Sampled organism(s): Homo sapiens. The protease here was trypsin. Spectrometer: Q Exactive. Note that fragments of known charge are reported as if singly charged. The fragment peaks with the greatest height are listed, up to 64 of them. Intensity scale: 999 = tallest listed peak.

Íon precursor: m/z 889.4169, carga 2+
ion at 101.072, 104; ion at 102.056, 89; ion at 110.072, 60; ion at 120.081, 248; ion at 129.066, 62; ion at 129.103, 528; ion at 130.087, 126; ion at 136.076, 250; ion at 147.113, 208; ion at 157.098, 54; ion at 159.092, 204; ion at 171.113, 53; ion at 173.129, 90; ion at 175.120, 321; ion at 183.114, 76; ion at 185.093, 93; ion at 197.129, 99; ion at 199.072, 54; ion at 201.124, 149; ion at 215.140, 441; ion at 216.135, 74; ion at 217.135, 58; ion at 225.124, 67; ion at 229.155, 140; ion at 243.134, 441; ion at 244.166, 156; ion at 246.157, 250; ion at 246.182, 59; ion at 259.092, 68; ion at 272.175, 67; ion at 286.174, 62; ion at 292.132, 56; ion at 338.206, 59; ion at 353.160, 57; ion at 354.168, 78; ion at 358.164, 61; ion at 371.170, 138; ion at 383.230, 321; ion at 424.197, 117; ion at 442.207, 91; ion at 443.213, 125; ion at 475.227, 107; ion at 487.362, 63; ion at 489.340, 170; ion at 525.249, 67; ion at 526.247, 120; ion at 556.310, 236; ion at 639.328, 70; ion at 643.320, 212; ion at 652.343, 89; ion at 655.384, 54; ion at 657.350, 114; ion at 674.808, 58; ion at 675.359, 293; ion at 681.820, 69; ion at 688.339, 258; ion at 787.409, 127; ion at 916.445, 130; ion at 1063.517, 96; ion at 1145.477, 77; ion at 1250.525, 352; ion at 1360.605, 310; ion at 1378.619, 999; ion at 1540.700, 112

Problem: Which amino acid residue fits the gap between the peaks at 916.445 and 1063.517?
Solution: It works out to 147.072, which fits phenylalanine (F) (residue mass 147.068).

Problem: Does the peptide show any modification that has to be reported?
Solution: None to report.

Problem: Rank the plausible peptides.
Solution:
1) ELIEDDFEVNVNDAR (prob. 99%)

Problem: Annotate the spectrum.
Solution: 102.056: a1, 120.081: immonium F, 175.120: y1, 215.140: a2, 225.124: b2-H2O, 243.134: b2, 246.157: y2, 338.206: b3-H2O, 358.164: IED internal, 475.227: y4, 688.339: y6, 787.409: y7, 916.445: y8, 1063.517: y9

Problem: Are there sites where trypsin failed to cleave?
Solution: The peptide contains none.

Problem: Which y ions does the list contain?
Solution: y1, y2, y4, y6, y7, y8 and y9.